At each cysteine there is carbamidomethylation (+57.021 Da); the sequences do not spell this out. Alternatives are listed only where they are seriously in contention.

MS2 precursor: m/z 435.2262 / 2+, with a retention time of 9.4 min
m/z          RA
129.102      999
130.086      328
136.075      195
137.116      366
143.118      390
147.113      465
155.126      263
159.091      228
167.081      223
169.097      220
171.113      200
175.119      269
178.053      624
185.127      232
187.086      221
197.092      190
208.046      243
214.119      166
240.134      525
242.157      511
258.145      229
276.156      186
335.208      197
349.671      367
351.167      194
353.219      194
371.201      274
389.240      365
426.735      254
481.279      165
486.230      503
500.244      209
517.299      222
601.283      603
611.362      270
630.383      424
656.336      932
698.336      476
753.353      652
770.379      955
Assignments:
137.116 y1-H2O
155.126 y1
197.092 b2-NH3
214.119 b2
242.157 y2
371.201 y3
486.230 y4
656.336 y6
753.353 y7-NH3
770.379 y7
Proposed peptide: VNGLDESK[+8.0142] (very high, 99%)
Mods: a heavy SILAC label on K8
Precursor error: -0.4 ppm
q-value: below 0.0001
Source protein: Unconventional myosin-Ib (MYO1B, O43795)
Location: 292-299
Taxon: Homo sapiens
Order not fixed by the main ion series: G3-L4

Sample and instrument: Taxonomy: Homo sapiens. Recorded for this sample: strain: PC-3; material: cells; extract: streptavidin pull-down of APEX-biotinylated proteins; silac mix: light empty-vector APEX control and heavy APEX-G3BP1. Proteins were proteolysed with trypsin. Fragmentation: HCD; instrument: Orbitrap Fusion Lumos.